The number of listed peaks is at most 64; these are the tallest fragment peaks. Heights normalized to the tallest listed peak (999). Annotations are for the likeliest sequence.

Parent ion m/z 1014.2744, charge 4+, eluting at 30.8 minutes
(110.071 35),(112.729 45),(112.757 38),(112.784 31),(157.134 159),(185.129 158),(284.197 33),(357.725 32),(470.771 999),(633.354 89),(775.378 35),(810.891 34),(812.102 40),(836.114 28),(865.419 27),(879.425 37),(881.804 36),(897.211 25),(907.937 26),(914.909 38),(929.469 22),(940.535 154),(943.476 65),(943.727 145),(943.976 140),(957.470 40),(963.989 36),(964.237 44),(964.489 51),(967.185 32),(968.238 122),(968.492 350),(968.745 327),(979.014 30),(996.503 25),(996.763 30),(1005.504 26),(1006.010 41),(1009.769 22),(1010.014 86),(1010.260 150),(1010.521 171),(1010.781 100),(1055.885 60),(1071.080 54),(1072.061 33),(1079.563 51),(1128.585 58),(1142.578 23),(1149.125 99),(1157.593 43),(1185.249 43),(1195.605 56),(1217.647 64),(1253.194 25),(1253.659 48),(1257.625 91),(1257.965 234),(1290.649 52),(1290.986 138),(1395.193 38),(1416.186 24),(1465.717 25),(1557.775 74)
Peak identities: y6^2 (357.725); y8 +PE (940.535); y8^2 (470.771); y11^2 +PID (633.354); y17^2 (979.014); y19^2 +LA (1071.080); y21^2 +GV (1149.125); y22^2 +H (1217.647); y22^3 (812.102); y27^3 (967.185); y29^3 +HE (1055.885); y30^3 +A (1079.563); y31^3 +F (1128.585); y32^3 +S (1157.593); y33^3 +N (1195.605); y35^3 +GE (1257.625); y35^4 (943.476); y36^3 +V (1290.649); y36^4 (968.238); b2 +AI (185.129); b3 +V (284.197); b15^2 (775.378); b16^2 +A (810.891); b17^2 +H (879.425); b18^2 +G (907.937); b19^2 +V (957.470); b27^2 (1395.193); y18-NH3^2 (1006.010); b20-NH3^2 (1005.504); a2 (157.134); prec-H2O^4 (1009.769); prec-NH3^4 (1010.014); Imm-H (110.071); y35^4 13C (943.727); y35^4 13C2 (943.976); y36^4 13C (968.492); y36^4 13C2 (968.745); prec-NH3^4 13C (1010.260); y35^3 13C (1257.965); y36^3 13C (1290.986)
ID: AIVGENSFAHESGIHAHGVLANALTYEPIDPEIVGNRR [90%]
Modifications: none
Formula: C178H277N53O56
Protein's organism: Methanococcus maripaludis
Observed mass: 4053.068 Da

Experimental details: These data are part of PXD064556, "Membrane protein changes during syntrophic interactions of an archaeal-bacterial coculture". The study covers Nitratidesulfovibrio vulgaris str. Hildenborough and Methanococcus maripaludis S2. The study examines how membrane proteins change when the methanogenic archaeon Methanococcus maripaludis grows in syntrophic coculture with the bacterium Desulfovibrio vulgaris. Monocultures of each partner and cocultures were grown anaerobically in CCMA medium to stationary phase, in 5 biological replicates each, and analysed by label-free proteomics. Sample details: treatment: monoculture; material: whole cells; medium: CCMA medium, anaerobic, 37 °C; time: stationary phase. Proteins were proteolysed with trypsin. Spectra from Orbitrap Exploris 480, fragmentation method HCD.